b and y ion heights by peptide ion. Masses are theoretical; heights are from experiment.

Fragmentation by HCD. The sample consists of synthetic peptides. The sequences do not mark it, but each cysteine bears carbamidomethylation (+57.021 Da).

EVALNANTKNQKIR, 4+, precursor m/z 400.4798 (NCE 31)
175.119	20	y_1
229.118	4	b_2
288.203	12	y_2
300.155	1	b_3
329.703	4	y_5++
334.533	1	y_8+++
358.212	6	y_9+++
393.751	9	y_6++
396.227	14	y_10+++
416.298	8	y_3
433.921	11	y_11+++
444.275	21	y_7++
457.600	5	y_12+++
501.296	39	y_8++
536.815	57	y_9++
544.357	6	y_4
593.836	100	y_10++
650.378	10	y_11++
658.399	21	y_5
685.897	2	y_12++
786.494	7	y_6
887.542	5	y_7
1001.585	3	y_8

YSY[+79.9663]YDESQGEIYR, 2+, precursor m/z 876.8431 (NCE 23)
175.119	36	y_1
251.103	16	b_2
338.182	56	y_2
451.266	48	y_3
494.132	64	b_3
637.330	81	y_5
657.196	37	b_4
751.795	10	y_11++
765.389	39	y_6
772.223	37	b_5
795.311	45	y_12++
852.421	100	y_7
901.265	29	b_6
981.464	55	y_8
988.297	12	b_7
1096.491	85	y_9
1116.356	13	b_8
1259.554	91	y_10
1502.583	30	y_11

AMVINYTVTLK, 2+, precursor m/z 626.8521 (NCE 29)
147.113	9	y_1
203.085	100	b_2
260.197	6	y_2
302.153	47	b_3
361.245	20	y_3
415.237	3	b_4
460.313	8	y_4
476.279	3	y_8++
561.361	18	y_5
724.424	26	y_6
838.467	72	y_7
951.551	73	y_8
1050.619	38	y_9

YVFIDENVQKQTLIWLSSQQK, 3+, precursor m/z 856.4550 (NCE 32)
147.113	12	y_1
263.139	77	b_2
275.171	12	y_2
403.230	5	y_3
410.207	30	b_3
490.262	27	y_4
523.292	5	b_4
577.294	77	y_5
638.318	5	b_5
682.846	4	b_11++
690.378	57	y_6
730.417	4	y_12++
733.370	9	b_12++
794.446	4	y_13++
843.981	2	y_14++
876.457	100	y_7
881.404	4	b_7
939.493	4	b_15++
965.523	9	y_16++
980.472	9	b_8
989.541	48	y_8
1023.037	18	y_17++
1079.579	11	y_18++
1102.625	20	y_9
1108.531	4	b_9
1153.113	36	y_19++
1202.647	5	y_20++
1203.673	18	y_10
1331.732	12	y_11
1459.827	7	y_12
1465.732	4	b_12
1578.816	5	b_13
1587.885	5	y_13
1691.900	4	b_14

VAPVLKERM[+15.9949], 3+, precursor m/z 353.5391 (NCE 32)
166.053	35	y_1
171.113	40	b_2
268.166	15	b_3
290.150	9	y_4++
322.154	11	y_2
346.692	23	y_5++
396.226	17	y_6++
444.752	31	y_7++
451.197	37	y_3
480.271	9	y_8++
579.292	60	y_4
692.376	100	y_5
791.444	32	y_6

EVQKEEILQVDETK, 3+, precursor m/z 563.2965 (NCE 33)
147.113	18	y_1
229.118	6	b_2
248.160	49	y_2
296.153	2	y_5++
357.177	6	b_3
372.182	7	b_6++
377.203	20	y_3
416.724	5	y_7++
485.272	6	b_4
492.230	58	y_4
591.298	100	y_5
614.314	8	b_5
666.356	6	y_11++
719.357	81	y_6
730.386	2	y_12++
743.357	43	b_6
832.441	47	y_7
856.441	30	b_7
945.525	4	y_8
969.525	5	b_8
1074.568	3	y_9
1203.610	5	y_10

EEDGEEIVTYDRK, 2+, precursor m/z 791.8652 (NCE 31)
147.113	6	y_1
259.092	12	b_2
303.214	36	y_2
374.119	6	b_3
418.241	8	y_3
431.141	24	b_4
560.183	7	b_5
581.304	26	y_4
605.309	13	y_10++
662.823	12	y_11++
682.352	84	y_5
689.226	18	b_6
727.344	5	y_12++
781.420	100	y_6
802.310	9	b_7
894.504	50	y_7
1023.547	55	y_8
1209.611	20	y_10
1324.638	18	y_11

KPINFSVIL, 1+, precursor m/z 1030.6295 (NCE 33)
226.155	16	b_2
245.186	4	y_2
339.239	48	b_3
453.282	19	b_4
600.350	58	b_5
687.382	50	b_6
786.451	100	b_7
899.535	62	b_8

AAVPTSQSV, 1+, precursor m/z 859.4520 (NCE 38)
118.086	30	y_1
143.081	33	b_2
205.118	34	y_2
242.150	25	b_3
333.177	28	y_3
339.203	4	b_4
420.209	21	y_4
521.257	10	y_5
618.309	100	y_6
717.378	6	y_7

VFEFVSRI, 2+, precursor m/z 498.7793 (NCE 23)
132.102	6	y_1
247.144	50	b_2
288.203	2	y_2
375.235	16	y_3
375.711	2	y_6++
376.187	16	b_3
433.232	5	b_7++
449.245	10	y_7++
474.303	20	y_4
523.255	5	b_4
621.372	47	y_5
750.414	100	y_6
865.457	4	b_7
897.483	19	y_7